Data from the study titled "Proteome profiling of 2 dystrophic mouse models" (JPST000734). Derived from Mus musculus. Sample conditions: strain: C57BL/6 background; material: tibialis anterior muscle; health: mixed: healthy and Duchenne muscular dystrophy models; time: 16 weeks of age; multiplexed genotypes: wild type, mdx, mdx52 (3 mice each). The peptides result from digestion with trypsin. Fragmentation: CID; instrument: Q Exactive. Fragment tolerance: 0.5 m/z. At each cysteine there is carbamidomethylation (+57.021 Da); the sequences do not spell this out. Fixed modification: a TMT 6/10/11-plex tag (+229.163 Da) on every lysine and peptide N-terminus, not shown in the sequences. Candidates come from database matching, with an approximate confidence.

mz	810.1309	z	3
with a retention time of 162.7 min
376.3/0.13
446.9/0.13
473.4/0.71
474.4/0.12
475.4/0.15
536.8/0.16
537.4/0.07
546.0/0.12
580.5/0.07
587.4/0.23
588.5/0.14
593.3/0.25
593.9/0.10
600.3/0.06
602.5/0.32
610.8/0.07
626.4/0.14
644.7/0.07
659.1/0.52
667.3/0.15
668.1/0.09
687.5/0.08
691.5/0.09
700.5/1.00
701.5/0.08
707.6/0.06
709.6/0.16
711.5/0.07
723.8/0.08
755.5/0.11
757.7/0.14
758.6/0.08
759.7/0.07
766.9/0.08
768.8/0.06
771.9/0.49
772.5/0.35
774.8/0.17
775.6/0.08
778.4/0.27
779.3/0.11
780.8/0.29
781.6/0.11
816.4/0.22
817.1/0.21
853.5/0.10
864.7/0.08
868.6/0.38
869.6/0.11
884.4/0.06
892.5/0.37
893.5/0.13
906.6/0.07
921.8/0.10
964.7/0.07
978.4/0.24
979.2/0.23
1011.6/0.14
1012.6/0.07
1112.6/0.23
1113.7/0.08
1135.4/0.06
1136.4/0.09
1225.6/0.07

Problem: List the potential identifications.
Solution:
- VAPEEHPTLLTE(+14.02)APLNPK (prob. 90%)

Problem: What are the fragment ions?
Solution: {"y(1)": 376.3, "b(6) 2+": 446.9, "y(2)": 473.4, "y(2) iso1": 474.4, "b(8) 2+": 546.0, "y(3)": 587.4, "b(9) 2+": 602.5, "b(4)": 626.4, "b(10) 2+": 659.1, "y(4)": 700.5, "y(4) iso1": 701.5, "b(11) 2+": 709.6, "y(11)-H2O 2+": 711.5, "b(5)": 755.5, "b(12)-H2O 2+": 771.9, "b(12) 2+": 780.8, "b(13) 2+": 816.4, "y(6)": 868.6, "y(6) iso1": 869.6, "b(6)": 892.5, "b(6) iso1": 893.5, "b(15) 2+": 921.8, "b(16) 2+": 978.4, "y(7)": 1011.6, "y(7) iso1": 1012.6, "y(8)": 1112.6, "y(8) iso1": 1113.7, "y(9)": 1225.6}

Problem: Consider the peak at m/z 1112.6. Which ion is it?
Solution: What appears at m/z 1112.6 is y(8), namely the last 8 residues (TEAPLNPK), charge 1+.

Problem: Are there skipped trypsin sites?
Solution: No missed cleavages.

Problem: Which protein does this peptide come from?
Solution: Actin, alpha skeletal muscle (Acta1, P68134), residues 98 to 115; the same sequence is also encoded elsewhere (other genes: 4).